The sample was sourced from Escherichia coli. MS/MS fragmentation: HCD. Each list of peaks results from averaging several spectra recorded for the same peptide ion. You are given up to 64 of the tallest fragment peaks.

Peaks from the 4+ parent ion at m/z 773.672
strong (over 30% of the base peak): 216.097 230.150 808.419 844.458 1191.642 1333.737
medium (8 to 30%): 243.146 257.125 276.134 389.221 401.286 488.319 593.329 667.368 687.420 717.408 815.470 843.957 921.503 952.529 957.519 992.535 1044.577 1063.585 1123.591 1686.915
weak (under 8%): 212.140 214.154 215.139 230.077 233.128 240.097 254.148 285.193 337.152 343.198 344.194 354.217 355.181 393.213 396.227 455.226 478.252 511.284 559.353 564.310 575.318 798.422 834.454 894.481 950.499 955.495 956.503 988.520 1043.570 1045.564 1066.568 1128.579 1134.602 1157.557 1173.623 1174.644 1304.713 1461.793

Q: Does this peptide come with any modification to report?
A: No, there is none to report.

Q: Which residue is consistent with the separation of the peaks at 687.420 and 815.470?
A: gap=128.050; residue=glutamine (Q); residue mass=128.059

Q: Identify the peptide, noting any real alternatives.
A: TKYSISQLAAAGLTPQQPLGNHQQASLLR
Certainty: 99%

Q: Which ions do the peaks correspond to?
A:
* 401.29 = y3
* 488.32 = y4
* 559.35 = y5
* 687.42 = y6
* 815.47 = y7
* 952.53 = y8
* 1066.57 = y9
* 1123.59 = y10
* 1333.74 = y12
* 667.37 = y12²⁺
* 1461.79 = y13
* 1686.92 = y15
* 843.96 = y15²⁺
* 894.48 = y16²⁺
* 230.15 = b2
* 393.21 = b3
* 593.33 = b5
* 808.42 = b7
* 921.50 = b8
* 992.54 = b9
* 1063.59 = b10
* 1134.60 = b11
* 1191.64 = b12
* 1304.71 = b13
* 212.14 = b2-H2O
* 575.32 = b5-H2O
* 1045.56 = b10-H2O
* 1173.62 = b12-H2O
* 215.14 = internal LT
* 216.10 = internal SQ
* 257.13 = internal QQ
* 343.20 = internal AGLT
* 396.23 = internal QPLG
* 455.23 = internal TPQQ
* 564.31 = internal PQQPL
* 844.46 = y15²⁺ 13C
* 1174.64 = b12-H2O 13C

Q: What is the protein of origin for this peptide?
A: Membrane-bound lytic murein transglycosylase B (mltB, P41052), residues 288 to 316.

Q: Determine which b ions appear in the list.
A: b2, b3, b5, b7, b8, b9, b10, b11, b12 and b13.

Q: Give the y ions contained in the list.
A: y3, y4, y5, y6, y7, y8, y9, y10, y12, y13, y15 and y16.